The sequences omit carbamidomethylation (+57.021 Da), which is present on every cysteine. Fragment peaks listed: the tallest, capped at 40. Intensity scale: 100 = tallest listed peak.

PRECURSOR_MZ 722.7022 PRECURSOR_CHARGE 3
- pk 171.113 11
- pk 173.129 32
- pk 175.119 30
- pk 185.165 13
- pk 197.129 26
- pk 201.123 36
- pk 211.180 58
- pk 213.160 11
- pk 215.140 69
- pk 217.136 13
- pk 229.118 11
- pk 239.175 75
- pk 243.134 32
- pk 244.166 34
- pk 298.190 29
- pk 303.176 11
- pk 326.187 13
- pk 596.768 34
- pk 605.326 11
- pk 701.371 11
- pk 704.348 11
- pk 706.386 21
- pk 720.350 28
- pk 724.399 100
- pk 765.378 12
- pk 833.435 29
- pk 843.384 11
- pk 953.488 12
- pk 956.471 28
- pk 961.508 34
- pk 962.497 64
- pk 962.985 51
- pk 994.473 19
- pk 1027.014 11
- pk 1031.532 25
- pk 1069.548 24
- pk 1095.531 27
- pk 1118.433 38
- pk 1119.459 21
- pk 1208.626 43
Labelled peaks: 605.326 = y5, 720.350 = y6 +D, 833.435 = y7 +L, 962.497 = y16++, 1027.014 = y17++ +E, 243.134 = b2 +LE, 843.384 = b7, 956.471 = b8 +L, 1069.548 = b9 +I, 953.488 = y16-H2O++, 215.140 = a2
Peptide candidates: {"LEEEADRLITYLDQTTQK": "90%"}
Chemical formula: C93H152N24O35
Monoisotopic mass: 2165.0852 Da
Error: -0.2 ppm
Matched intensity: 27%
Bond coverage: 8 of 17
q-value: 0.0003
Measured neutral mass: 2165.085 Da
Order not shown by the fragments: E3-R7, T10-Y11, Q14-K18

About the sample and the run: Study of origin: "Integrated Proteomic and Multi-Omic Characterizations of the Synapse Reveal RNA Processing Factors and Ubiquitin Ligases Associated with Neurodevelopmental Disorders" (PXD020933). Species in the dataset: Homo sapiens and Mus musculus. The study maps the composition of the excitatory synapse by proteomics of postsynaptic density (PSD) preparations from human iPSC-derived induced neurons and third-trimester fetal human cortex. It also maps the interactors of the neurodevelopmental disorder proteins CUL3 and DDX3X by immunoprecipitation from adult mouse cortex, with IgG as control. Sample conditions: strain: hiPSC-derived induced neurons; material: induced neurons; time: 3 weeks; extract: postsynaptic density fraction. Protein digestion was performed with trypsin. Setup: Q Exactive, HCD.